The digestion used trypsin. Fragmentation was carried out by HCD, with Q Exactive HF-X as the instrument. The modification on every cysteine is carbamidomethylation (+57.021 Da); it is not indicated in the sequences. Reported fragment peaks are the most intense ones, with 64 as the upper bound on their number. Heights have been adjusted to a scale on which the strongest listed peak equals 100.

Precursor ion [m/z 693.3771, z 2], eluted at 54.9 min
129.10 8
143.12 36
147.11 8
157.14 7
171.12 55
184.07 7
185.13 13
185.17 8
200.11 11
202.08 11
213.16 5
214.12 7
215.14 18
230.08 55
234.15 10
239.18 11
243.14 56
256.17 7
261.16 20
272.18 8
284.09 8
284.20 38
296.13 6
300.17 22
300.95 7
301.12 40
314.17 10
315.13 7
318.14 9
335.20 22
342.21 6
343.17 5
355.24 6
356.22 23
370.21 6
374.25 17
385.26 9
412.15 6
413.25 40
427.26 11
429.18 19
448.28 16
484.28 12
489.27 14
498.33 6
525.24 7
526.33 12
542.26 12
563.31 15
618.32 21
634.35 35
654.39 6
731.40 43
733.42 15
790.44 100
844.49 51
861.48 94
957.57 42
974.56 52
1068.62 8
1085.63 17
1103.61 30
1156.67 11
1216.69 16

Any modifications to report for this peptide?
None to report.

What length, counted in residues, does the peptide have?
Length: 13 residues.

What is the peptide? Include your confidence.
- NDAQLLLEDIGGK, 99%

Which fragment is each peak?
y1-H2O = 129.10, y1 = 147.11, a2 = 202.08, b2 = 230.08, y3 = 261.16, b3-NH3 = 284.09, b3 = 301.12, internal DAQ = 315.13, internal DIGG = 343.17, internal QLL = 355.24, internal LLE = 356.22, y4 = 374.25, b4-NH3 = 412.15, b4 = 429.18, y5 = 489.27, b5-NH3 = 525.24, b5 = 542.26, y6 = 618.32, y7 = 731.40, y8 = 844.49, y9 = 957.57, y10-NH3 = 1068.62, y10 = 1085.63, y11 = 1156.67
Looks chimeric with: AVLELAGVADITSK, 2+, precursor 693.91. Ions: b2 = 171.12, y2 = 234.15, b3 = 284.20, y3 = 335.20, b4 = 413.25, y4 = 448.28, b5 = 526.33, y5 = 563.31, y6 = 634.35, b7 = 654.39, y7 = 733.42, y8 = 790.44, y9 = 861.48, y10 = 974.56, y11 = 1103.61, y12 = 1216.69